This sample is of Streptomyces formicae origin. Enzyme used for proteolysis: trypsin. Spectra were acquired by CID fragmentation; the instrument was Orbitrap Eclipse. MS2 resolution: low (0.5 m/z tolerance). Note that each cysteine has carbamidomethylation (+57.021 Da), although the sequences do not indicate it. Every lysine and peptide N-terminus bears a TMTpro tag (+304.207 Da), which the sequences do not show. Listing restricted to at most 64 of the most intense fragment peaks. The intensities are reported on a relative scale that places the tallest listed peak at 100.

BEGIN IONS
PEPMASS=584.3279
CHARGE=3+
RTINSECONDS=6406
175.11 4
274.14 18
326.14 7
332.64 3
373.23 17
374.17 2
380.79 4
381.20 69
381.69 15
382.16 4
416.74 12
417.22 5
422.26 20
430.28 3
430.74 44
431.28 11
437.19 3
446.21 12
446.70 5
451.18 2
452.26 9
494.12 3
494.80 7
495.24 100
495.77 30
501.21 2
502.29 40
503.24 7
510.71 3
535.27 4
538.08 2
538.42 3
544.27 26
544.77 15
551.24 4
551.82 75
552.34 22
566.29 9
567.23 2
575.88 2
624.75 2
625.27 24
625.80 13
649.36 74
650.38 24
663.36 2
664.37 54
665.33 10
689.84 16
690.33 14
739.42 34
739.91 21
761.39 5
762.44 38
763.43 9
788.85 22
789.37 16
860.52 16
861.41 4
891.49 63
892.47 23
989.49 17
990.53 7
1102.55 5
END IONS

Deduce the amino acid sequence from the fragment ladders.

Precursor (3+) at m/z 584.3279: neutral mass 1749.962 Da.

y ions read from the C-terminal end; the starting point is water plus a proton (19.018):
y1 175.11: +156.09 = R
y2 274.14: +99.03 = V
y3 373.23: +99.09 = V
y4 502.29: +129.06 = E
y5 649.36: +147.07 = F
y6 762.44: +113.08 = L/I
y7 891.49: +129.05 = E
The gap from the last y ion to the whole peptide (MH+) is 859.48, which corresponds to an unread stretch

The b ladder begins at 1.007 (a proton) and is read from the N-terminus:
b1 452.26: +451.25 = F with the terminal +304.21
b3 664.37: +212.11 = a gap, perhaps D + P, or L/I + V
b4 761.39: +97.02 = P
b5 860.52: +99.13 = V
b6 989.49: +128.97 = E
b7 1102.55: +113.06 = L/I

Reading, N- to C-terminus: F(212.11 Da)PVELFEVVR (unresolved stretches are given as masses). Each L may be isoleucine.

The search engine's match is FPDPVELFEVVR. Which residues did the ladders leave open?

Gap 212.11 -> PD (212.080)
Its calculated mass is 1749.963 Da, and the precursor gives 1749.962.

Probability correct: 99%
Peak annotations: 495.24 is b6(2+), 551.82 is b7(2+), 649.36 is y5, 891.49 is y7, 664.37 is b3, 430.74 is b5(2+), 502.29 is y4, 762.44 is y6, 739.42 is b10(2+), 544.27 is y9(2+), 625.27 is b8(2+), 892.47 is y7 M+1, 788.85 is b11(2+), 274.14 is y2, 989.49 is b6, 373.23 is y3, 689.84 is b9(2+), 860.52 is b5, 381.69 is y6(2+), 446.21 is y7(2+), 665.33 is b3 M+1, 452.26 is b1, 763.43 is y6 M+1, 503.24 is y4 M+1, 1102.55 is b7, 761.39 is b4, 535.27 is y9-18(2+), 175.11 is y1, 861.41 is b5 M+1, 374.17 is y3 M+1